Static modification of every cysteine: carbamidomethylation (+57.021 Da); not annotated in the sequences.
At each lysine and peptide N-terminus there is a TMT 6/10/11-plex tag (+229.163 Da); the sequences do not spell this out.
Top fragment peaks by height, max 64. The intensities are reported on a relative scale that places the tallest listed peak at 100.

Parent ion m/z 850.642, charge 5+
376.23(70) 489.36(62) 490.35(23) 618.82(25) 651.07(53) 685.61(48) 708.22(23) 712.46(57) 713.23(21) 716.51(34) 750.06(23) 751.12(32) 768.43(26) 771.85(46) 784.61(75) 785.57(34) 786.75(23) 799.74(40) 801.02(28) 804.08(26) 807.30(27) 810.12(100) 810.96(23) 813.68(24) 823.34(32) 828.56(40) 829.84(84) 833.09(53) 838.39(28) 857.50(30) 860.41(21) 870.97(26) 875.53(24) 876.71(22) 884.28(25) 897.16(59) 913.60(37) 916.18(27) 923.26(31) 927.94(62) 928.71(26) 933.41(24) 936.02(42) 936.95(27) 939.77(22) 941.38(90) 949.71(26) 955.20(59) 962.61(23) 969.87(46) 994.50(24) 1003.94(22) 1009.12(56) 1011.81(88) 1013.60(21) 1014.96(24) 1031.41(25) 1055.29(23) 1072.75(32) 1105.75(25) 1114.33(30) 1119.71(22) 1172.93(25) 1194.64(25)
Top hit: APISNPGM[+15.9949]SEAGNFGGNSFM[+15.9949]PANGLTVAQNQVLNLIK
Posterior probability: 90%
Molecular formula: C179[13C]8H300N48[15N]2O58S2
Monoisotopic mass: 4248.1713 Da
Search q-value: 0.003
Observed mass: 4248.174 Da
Ions assigned:
| m/z | ion |
|---|---|
| 376.23 | y1 |
| 489.36 | y2 |
| 490.35 | y2 13C |
| 685.61 | y10++ |
| 712.46 | b5 |
| 716.51 | y4 |
| 1011.81 | y17++ |
| 1013.60 | b8 |
| 1105.75 | b20-H2O++ |
| 1114.33 | b20++ |

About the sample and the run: The sample material stems from Homo sapiens. Sample details: fraction: 2. The protease used was trypsin. Instrument: Orbitrap Fusion Lumos (fragmentation by CID). Fragment tolerance: 0.5 m/z.